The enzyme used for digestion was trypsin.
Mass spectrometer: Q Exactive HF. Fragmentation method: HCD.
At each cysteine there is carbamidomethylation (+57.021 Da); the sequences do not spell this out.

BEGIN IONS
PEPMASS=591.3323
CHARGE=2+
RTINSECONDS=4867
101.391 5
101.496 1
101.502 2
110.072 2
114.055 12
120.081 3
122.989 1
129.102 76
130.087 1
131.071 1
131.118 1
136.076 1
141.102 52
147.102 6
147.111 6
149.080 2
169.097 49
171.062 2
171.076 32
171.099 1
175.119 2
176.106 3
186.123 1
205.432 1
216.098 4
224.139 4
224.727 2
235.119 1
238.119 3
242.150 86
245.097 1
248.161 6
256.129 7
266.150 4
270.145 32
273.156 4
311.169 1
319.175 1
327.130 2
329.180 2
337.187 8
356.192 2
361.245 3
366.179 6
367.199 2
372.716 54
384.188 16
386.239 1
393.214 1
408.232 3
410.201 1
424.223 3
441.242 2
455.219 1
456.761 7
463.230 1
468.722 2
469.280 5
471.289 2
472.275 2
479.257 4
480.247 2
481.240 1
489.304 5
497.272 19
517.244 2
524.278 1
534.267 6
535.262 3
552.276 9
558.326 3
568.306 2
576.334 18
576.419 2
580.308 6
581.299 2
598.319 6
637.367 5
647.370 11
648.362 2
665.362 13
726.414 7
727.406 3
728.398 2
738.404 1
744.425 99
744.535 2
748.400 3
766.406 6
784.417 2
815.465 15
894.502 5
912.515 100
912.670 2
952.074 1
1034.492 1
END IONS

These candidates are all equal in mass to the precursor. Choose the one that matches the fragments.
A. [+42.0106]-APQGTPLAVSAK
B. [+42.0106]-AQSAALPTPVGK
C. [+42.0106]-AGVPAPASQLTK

C, peptide [+42.0106]-AGVPAPASQLTK. For the b and y ions, the match counts are 2 for A, 2 for B and 16 for C.

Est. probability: 99%
Fragment ions:
- 114.055: b(1)
- 129.102: y(1)-H2O
- 130.087: y(1)-NH3
- 141.102: int(PA-CO)
- 147.111: y(1)
- 169.097: int(PA)
- 171.076: b(2)
- 216.098: int(SQ)
- 238.119: int(PAS-H2O)
- 242.150: a(3)
- 248.161: y(2)
- 256.129: int(PAS)
- 266.150: int(PAP)
- 270.145: b(3)
- 311.169: int(SQL-H2O)
- 329.180: int(SQL)
- 337.187: int(PAPA)
- 361.245: y(3)
- 367.199: b(4)
- 372.716: y(7)++
- 384.188: int(PASQ)
- 408.232: y(8)++
- 456.761: y(9)++
- 471.289: y(4)-H2O
- 472.275: y(4)-NH3
- 489.304: y(4)
- 497.272: int(PASQL)
- 552.276: int(PAPASQ)
- 558.326: y(5)-H2O
- 576.334: y(5)
- 598.319: int(PASQLT)
- 647.370: y(6)
- 726.414: y(7)-H2O
- 727.406: y(7)-NH3
- 744.425: y(7)
- 815.465: y(8)
- 894.502: y(9)-H2O
- 912.515: y(9)